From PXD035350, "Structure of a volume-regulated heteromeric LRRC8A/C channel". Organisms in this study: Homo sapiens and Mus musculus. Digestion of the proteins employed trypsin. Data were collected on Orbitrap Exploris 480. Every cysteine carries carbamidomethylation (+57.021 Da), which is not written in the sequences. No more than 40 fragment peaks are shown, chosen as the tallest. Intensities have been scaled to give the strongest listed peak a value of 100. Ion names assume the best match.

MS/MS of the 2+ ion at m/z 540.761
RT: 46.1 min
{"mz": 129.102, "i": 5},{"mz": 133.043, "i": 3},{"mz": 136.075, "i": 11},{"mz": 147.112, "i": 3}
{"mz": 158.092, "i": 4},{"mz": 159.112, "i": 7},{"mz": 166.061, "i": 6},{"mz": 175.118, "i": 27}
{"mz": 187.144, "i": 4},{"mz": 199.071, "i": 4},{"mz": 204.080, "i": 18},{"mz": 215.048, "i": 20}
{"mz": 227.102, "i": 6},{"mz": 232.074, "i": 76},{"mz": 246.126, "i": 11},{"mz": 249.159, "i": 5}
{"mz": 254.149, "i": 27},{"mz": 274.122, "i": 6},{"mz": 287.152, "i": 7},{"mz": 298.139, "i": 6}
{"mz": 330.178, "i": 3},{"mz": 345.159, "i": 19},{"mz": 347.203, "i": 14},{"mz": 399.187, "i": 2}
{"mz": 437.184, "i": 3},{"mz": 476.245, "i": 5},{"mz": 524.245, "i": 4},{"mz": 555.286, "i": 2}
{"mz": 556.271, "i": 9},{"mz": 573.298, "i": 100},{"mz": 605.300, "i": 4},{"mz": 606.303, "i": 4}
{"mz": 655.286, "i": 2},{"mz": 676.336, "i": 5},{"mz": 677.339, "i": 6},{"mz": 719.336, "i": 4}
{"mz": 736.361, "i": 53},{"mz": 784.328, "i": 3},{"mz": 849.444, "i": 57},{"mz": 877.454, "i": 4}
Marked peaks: 133.043: immonium C(cam), 136.075: immonium Y, 158.092: y1-NH3, 175.118: y1, 204.080: a2, 227.102: internal PE, 232.074: b2, 246.126: internal CL-CO, 274.122: internal CL, 287.152: y5^2, 298.139: internal PEA, 330.178: y3-NH3, 345.159: b3, 347.203: y3, 399.187: internal PEAT, 437.184: internal CLY, 476.245: y4, 555.286: y5-H2O, 556.271: y5-NH3, 573.298: y5, 719.336: y6-NH3, 736.361: y6, 849.444: y7
Likeliest peptide: ACLYPEATR, probability 0.99
Modifications: only the fixed ones
Molecular formula: C46H73N13O15S
Calculated monoisotopic mass: 1079.5070 Da
Intensity explained: 80%